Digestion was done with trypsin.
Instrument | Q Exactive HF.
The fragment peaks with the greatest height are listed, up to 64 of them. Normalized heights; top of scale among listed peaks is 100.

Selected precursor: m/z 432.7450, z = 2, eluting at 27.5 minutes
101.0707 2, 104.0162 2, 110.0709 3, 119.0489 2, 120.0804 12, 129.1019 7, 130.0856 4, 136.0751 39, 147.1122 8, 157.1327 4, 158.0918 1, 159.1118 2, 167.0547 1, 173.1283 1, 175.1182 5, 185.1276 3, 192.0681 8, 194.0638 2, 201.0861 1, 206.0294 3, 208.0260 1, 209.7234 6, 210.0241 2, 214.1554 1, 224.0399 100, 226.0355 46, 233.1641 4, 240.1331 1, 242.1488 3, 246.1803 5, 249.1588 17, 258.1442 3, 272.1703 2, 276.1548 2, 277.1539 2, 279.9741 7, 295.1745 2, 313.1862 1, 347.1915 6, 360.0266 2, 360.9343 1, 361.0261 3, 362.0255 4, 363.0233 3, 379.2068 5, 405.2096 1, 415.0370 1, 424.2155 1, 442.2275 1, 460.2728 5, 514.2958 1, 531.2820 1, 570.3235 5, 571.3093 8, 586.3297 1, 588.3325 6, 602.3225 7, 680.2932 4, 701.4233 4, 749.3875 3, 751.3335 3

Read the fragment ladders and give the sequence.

Given a precursor m/z of 432.7450 and a charge of 2+, the neutral mass equals 863.475 Da.

Reading the y ions from the C-terminus, with water plus a proton (19.018) as the start:
y1 147.1122: +128.0944 = K
y2 276.1548: +129.0426 = E
y3 347.1915: +71.0367 = A
y4 460.2728: +113.0813 = L/I
y5 588.3325: +128.0597 = Q
y6 701.4233: +113.0908 = L/I
Remaining mass between the last y ion and MH+: 163.06 = Y

Reading from the N-terminal end, the b series starts at a proton (1.007):
b2 277.1539: +276.1466 = a gap that may be L/I + Y (this step gives no order)
b3 405.2096: +128.0557 = Q

With a calculated mass of 863.475 Da, YLQLAEK is the matched peptide. The ladders do not distinguish L from I.

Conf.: firm, 99%
Ion assignments: Imm-Q at 101.07; y1-H2O at 129.10; y1-NH3 at 130.09; Imm-Y at 136.08; y1 at 147.11; a2 at 249.16; y2-H2O at 258.14; y2 at 276.15; b2 at 277.15; QLA internal at 313.19; y3 at 347.19; b3 at 405.21; QLAE internal at 442.23; y4 at 460.27; y5-H2O at 570.32; y5-NH3 at 571.31; y5 at 588.33; y6 at 701.42